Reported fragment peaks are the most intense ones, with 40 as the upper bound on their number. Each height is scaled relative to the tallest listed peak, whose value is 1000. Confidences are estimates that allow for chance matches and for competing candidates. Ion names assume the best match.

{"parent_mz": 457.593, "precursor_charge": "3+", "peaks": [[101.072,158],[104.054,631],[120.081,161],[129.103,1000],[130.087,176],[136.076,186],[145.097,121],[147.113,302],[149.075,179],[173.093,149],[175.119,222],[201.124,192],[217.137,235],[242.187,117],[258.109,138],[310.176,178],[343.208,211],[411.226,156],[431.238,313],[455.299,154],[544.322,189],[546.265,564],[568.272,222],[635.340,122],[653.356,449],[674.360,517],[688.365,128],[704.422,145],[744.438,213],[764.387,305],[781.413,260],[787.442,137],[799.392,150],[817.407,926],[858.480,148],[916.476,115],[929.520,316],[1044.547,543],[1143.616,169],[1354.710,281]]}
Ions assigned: 129.103 y1-H2O+ | 817.407 y8+ | 147.113 y1+ | 310.176 b3-NH3+ | 130.087 y1-NH3+ | 101.072 Imm-Q | 455.299 b4+ | 799.392 y8-H2O+ | 916.476 y9+
Peptide candidates:
* VNLKVPGETQTGK: fairly confident
Mods: none
Explained intensity: 29%
Cleavages seen: 3 of 12
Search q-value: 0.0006
Protein match: Chaperone protein DnaJ (dnaJ, A0A7H8U950)
Protein's organism: Enterobacter cloacae

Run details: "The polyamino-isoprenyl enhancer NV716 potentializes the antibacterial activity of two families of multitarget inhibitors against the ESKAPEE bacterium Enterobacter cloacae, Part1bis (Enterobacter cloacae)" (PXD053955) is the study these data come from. Source species: Enterobacter cloacae. Conditions of this sample: strain: ATCC 23355; material: cell lysate; extract: streptavidin enrichment of click-labelled proteins. Proteolysis was carried out with trypsin. Acquisition was done on Q Exactive Plus. The peak lists were processed by MaxQuant, which moves fragments of known charge to their 1+ m/z.